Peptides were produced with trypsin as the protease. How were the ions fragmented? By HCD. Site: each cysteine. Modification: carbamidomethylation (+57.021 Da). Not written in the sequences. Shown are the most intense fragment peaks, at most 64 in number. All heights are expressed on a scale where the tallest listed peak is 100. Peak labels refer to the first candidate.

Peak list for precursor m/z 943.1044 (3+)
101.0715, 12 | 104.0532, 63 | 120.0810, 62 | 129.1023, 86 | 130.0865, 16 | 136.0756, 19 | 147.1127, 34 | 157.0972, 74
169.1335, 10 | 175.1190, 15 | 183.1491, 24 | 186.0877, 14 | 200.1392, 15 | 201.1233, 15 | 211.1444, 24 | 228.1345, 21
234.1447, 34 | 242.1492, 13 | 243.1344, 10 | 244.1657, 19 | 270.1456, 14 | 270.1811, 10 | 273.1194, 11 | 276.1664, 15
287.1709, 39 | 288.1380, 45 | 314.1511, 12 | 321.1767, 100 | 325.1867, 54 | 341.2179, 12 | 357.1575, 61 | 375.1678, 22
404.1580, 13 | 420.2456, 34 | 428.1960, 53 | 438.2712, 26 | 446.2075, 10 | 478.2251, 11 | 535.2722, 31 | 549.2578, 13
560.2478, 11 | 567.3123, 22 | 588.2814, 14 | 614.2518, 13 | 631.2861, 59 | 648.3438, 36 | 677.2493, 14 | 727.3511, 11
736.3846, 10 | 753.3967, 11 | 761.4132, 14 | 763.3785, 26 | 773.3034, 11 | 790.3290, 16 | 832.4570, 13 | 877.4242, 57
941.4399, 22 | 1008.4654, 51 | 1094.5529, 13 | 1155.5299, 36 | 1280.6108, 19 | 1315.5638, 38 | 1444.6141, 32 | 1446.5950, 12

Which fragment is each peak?
y1 147.1127 | y2 234.1447 | y3 321.1767 | y4 420.2456 | y5 535.2722 | y7 763.3785 | y8 877.4242 | y9 1008.4654 | y10 1155.5299 | y11 1315.5638 | y12 1444.6141 | y16++ 941.4399 | b1 157.0972 | b2 288.1380 | b3 375.1678 | b4 446.2075 | b5 560.2478 | b6 631.2861 | y1-NH3 130.0865 | b3-H2O 357.1575 | b4-H2O 428.1960 | a1 129.1023 | int(LP-CO) 183.1491 | int(AN) 186.0877 | int(LN-CO) 200.1392 | int(LP) 211.1444 | int(LN) 228.1345 | int(IE) 243.1344 | int(SAN) 273.1194 | int(PLN) 325.1867 | int(LNI) 341.2179 | int(MSAN) 404.1580 | int(LPLN) 438.2712 | int(PLNIE) 567.3123 | Imm-M 104.0532 | Imm-F 120.0810

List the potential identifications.
(carb)-LMSANASDLPLNIECFMNDLDVSSK
Estimated probability: 0.99